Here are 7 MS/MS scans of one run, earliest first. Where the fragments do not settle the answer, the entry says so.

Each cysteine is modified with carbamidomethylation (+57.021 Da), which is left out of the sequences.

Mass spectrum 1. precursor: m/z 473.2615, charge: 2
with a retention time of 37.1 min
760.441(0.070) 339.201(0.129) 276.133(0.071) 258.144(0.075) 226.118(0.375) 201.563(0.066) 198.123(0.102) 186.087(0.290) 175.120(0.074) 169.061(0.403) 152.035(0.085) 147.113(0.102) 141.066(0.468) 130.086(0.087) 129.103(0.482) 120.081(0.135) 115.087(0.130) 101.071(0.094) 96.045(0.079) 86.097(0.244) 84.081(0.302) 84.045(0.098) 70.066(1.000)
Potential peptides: unidentified

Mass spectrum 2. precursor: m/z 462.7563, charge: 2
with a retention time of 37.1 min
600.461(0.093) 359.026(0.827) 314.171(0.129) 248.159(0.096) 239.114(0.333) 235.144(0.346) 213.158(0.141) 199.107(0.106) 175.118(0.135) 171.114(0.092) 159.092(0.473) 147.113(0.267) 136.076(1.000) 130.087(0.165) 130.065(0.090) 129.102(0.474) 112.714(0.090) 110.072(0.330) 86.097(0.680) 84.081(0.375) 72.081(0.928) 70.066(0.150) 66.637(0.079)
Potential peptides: unidentified

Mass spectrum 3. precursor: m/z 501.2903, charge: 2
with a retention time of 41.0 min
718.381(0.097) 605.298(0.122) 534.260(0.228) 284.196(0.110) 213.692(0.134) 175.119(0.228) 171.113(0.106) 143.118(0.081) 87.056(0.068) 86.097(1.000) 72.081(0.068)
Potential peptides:
* GIILAGGSGTR [85%]
* GIILAGGTGSR [5%]
Another sequence also explains some of the peaks.
Elemental formula: C42H76N14O14
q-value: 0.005
Assignments for the first candidate:
86.097 Imm-L/I
143.118 a2
171.113 b2
175.119 y1
284.196 b3
534.260 y6
605.298 y7
718.381 y8

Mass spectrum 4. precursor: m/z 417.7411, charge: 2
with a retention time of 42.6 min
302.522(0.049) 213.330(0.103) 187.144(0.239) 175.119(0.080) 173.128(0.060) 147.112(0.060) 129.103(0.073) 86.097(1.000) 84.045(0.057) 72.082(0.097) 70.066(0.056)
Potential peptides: no reliable match

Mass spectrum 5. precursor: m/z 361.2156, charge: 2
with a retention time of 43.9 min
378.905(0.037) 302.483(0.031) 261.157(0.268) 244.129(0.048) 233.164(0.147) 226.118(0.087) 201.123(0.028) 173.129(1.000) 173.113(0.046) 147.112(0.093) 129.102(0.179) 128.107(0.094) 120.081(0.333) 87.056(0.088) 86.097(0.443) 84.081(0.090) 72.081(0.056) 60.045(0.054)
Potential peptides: no confident match

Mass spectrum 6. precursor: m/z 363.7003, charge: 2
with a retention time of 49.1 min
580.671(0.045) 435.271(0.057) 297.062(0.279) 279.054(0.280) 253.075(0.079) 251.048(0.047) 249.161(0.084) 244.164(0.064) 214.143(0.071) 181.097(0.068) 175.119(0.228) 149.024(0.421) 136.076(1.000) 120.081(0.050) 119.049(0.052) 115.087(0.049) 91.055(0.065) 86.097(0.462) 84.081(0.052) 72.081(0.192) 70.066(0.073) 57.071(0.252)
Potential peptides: unassigned

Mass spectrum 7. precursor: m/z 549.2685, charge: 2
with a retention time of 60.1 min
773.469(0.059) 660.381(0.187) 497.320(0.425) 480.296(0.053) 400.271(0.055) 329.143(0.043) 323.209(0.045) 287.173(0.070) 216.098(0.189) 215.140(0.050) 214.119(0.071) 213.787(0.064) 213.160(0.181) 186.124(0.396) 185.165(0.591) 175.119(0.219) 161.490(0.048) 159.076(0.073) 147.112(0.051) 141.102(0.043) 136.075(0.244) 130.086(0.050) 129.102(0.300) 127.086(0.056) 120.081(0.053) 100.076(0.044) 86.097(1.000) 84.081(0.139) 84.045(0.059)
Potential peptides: unidentified

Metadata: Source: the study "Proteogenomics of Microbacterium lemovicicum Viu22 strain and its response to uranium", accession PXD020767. Species of origin: Microbacterium sp. LEw-1055. Sample details: strain: Viu22. Enzymatic digestion was performed using trypsin. The peptides were measured on Q Exactive HF.